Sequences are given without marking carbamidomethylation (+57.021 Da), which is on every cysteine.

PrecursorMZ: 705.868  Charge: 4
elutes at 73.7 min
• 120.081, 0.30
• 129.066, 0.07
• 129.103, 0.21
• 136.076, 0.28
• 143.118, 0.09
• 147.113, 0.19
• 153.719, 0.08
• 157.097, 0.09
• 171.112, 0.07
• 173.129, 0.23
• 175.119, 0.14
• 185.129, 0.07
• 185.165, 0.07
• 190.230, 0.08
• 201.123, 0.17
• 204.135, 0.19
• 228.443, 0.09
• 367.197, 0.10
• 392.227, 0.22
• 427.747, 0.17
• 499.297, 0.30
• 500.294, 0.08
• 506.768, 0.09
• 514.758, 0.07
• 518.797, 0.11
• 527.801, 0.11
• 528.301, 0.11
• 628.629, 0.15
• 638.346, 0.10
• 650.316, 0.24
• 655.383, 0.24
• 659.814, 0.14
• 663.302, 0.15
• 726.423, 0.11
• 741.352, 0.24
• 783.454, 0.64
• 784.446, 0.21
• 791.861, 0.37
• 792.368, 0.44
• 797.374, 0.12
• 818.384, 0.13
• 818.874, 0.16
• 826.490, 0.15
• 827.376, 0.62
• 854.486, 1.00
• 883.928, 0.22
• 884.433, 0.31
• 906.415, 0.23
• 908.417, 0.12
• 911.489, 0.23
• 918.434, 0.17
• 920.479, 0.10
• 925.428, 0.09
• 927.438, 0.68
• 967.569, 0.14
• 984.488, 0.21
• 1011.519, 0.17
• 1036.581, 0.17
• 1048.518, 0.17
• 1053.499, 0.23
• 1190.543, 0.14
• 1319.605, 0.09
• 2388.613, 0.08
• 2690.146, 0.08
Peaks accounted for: b10 at 854.486, y18^2 at 927.438, b9 at 783.454, y16^2 at 827.376, y15^2 iso1 at 792.368, y15^2 at 791.861, y17^2 iso1 at 884.433, immonium F at 120.081, immonium Y at 136.076, b7 at 655.383, y6 at 650.316, y14^2 at 741.352, LS-28 internal at 173.129, y10 at 1053.499, y17^2 at 883.928, b9^2 at 392.227, y1-18 at 129.103, y2 at 204.135, y1 at 147.113, y18-18^2 at 918.434, LS internal at 201.123, b12-18 at 1036.581, b10^2 at 427.747, y16-17^2 at 818.874, a10 at 826.490, y11 at 1190.543, b11 at 967.569, y13^2 at 659.814, y16-18^2 at 818.384, y8-17 at 908.417, y7 at 797.374, b12^2 iso1 at 528.301, b8 at 726.423, b12-18^2 at 518.797, b12^2 at 527.801, y3 at 367.197, y8 at 925.428, LG-28 internal at 143.118, GA internal at 129.066, LG internal at 171.112, AL internal at 185.129
Plausible peptides:
  RLGALSGAGALSLATYGAHGAQFPDAYGK: almost certain, 99%
Formula: C126H194N36O38 | Calculated mass: 2819.4355 Da | Backbone bonds with an ion: 18 of 28 | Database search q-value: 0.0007 | Protein's organism: Rattus norvegicus | Neutral mass: 2819.443 Da

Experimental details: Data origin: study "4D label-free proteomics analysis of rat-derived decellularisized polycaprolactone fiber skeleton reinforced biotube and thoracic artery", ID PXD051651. The analysed material came from Rattus norvegicus. The sample: material: decellularized polycaprolactone fiber reinforced biotube. Digestion: trypsin. Instrument used: Orbitrap Fusion. Fragmentation used: HCD.